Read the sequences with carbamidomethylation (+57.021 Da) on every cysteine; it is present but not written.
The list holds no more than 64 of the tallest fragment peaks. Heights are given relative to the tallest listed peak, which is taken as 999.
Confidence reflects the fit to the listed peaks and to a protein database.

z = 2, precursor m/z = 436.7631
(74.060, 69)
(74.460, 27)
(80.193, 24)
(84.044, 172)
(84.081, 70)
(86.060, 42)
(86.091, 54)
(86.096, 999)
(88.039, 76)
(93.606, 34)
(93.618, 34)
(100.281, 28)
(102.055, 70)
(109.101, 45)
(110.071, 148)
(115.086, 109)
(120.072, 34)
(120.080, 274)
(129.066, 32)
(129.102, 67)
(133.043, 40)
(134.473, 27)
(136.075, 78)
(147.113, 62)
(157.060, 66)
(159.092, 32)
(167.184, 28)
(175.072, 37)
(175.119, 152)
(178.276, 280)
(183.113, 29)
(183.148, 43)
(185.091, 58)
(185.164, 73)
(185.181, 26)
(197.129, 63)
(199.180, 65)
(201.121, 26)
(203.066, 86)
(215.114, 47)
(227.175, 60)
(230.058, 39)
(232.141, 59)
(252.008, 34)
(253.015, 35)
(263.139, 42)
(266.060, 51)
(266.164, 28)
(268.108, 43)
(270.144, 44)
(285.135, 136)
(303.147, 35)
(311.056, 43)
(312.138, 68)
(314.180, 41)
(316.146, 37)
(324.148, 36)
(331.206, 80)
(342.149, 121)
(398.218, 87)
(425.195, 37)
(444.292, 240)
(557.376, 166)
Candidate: SDIIIVGR (very strong)
Elemental formula: C38H69N11O12
Monoisotopic mass: 871.5127 Da
Error: -1.2 ppm
Explained intensity: 38%
Source protein: Uridine 5'-monophosphate synthase (UMPS, P11172)
Protein positions: 444-451
Observed mass: 871.512 Da
Cleavage: one end was not made by the enzyme
Order taken from the database: S1-D2
Assignments: 175.119 y1+, 232.141 y2+, 331.206 y3+, 444.292 y4+, 557.376 y5+, 203.066 b2+, 316.146 b3+, 215.114 y2-NH3+, 314.180 y3-NH3+, 175.072 a2+, 86.096 immonium L/I, 88.039 immonium D

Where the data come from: The biological material was derived from Homo sapiens. Conditions of this sample: material: conditioned medium; strain: leader subpopulation. Peptides were produced with trypsin as the protease. The instrument in this experiment was Thermo Orbitrap Fusion Lumos Tribrid; ions were fragmented by HCD.